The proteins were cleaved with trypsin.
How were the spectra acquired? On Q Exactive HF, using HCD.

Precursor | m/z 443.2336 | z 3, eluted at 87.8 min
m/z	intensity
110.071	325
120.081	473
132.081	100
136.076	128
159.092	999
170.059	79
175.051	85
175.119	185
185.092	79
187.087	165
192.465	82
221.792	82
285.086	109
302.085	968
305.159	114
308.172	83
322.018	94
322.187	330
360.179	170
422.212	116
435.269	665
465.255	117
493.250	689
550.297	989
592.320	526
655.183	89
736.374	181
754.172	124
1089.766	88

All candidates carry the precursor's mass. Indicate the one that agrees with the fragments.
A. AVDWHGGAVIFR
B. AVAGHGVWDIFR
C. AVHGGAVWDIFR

C, which is AVHGGAVWDIFR. Matched b and y fragment ions: 3 for A, 7 for B and 9 for C.

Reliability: 0.99
Identified fragments:
175.119,y1
322.187,y2
435.269,y3
550.297,y4
736.374,y5
308.172,b3
422.212,b5
493.250,b6
592.320,b7
305.159,y2-17
360.179,y5-17(2+)
465.255,a6
110.071,immonium H
120.081,immonium F
159.092,immonium W